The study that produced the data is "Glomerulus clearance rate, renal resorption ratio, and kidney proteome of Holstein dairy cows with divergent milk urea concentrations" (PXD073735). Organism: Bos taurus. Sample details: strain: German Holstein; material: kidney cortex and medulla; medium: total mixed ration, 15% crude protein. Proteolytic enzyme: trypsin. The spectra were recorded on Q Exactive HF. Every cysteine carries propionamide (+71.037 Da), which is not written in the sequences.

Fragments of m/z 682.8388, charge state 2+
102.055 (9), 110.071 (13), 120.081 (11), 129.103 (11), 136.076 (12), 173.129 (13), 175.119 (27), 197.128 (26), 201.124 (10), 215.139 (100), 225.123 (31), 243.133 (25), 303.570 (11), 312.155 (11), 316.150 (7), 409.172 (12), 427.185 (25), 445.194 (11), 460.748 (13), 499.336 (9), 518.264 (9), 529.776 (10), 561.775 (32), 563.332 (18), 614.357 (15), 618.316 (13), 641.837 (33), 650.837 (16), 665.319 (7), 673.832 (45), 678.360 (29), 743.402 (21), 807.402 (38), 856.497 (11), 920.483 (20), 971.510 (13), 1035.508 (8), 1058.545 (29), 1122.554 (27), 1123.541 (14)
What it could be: {"ELSDLEDLM(ox)KR": "99%"}
Monoisotopic mass: 1363.6653 Da
Matched intensity: 80%
Bond coverage: 8 of 10
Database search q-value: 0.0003
Protein match: Glyoxalase domain-containing protein 4 (GLOD4, A0AAF6DM94)
Residues: 210-220
Annotation: 175.12: y1 | 563.33: y4 | 678.36: y5 | 807.40: y6 | 920.48: y7 | 460.75: y7 2+ | 1035.51: y8 | 518.26: y8 2+ | 1122.55: y9 | 561.78: y9 2+ | 618.32: y10 2+ | 243.13: b2 | 445.19: b4 | 499.34: y4-CH4SO | 614.36: y5-CH4SO | 743.40: y6-CH4SO | 971.51: y8-CH4SO | 1058.55: y9-CH4SO | 529.78: y9-CH4SO 2+ | 225.12: b2-H2O | 312.16: b3-H2O | 427.19: b4-H2O | 102.06: a1 | 215.14: a2 | 650.84: precursor-CH4SO 2+ | 673.83: precursor-H2O 2+ | 173.13: internal LS-CO | 201.12: internal LS | 316.15: internal LSD